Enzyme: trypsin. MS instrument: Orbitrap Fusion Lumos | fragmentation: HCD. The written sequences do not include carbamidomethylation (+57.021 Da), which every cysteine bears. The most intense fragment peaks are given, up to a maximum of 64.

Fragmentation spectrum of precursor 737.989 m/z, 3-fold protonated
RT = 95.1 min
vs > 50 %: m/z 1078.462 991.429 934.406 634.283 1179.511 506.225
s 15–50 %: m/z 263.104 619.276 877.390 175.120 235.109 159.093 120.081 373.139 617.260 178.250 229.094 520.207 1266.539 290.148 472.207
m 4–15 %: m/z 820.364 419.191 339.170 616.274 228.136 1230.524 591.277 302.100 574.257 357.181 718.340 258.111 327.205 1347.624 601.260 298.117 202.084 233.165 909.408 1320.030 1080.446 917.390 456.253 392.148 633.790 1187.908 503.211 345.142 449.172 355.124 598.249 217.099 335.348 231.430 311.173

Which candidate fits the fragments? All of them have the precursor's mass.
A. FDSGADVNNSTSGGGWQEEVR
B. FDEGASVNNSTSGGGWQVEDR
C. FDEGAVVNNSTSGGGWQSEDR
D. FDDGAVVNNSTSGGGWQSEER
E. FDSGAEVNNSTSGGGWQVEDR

C, sequence FDEGAVVNNSTSGGGWQSEDR.

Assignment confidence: 99%
Assigned peaks: 175.120: y1; 290.148: y2; 419.191: y3; 506.225: y4; 634.283: y5; 820.364: y6; 877.390: y7; 934.406: y8; 991.429: y9; 1078.462: y10; 1179.511: y11; 1266.539: y12; 263.104: b2; 392.148: b3; 449.172: b4; 520.207: b5; 619.276: b6; 718.340: b7; 616.274: y5-H2O; 617.260: y5-NH3; 917.390: y8-NH3; 601.260: b6-H2O; 235.109: a2; 591.277: a6; 202.084: internal-NS; 228.136: internal-GAV; 229.094: internal-NN; 258.111: internal-EGA; 302.100: internal-DEG; 327.205: internal-GAVV; 345.142: internal-QSE; 357.181: internal-EGAV; 373.139: internal-DEGA; 120.081: imm. F; 159.093: imm. W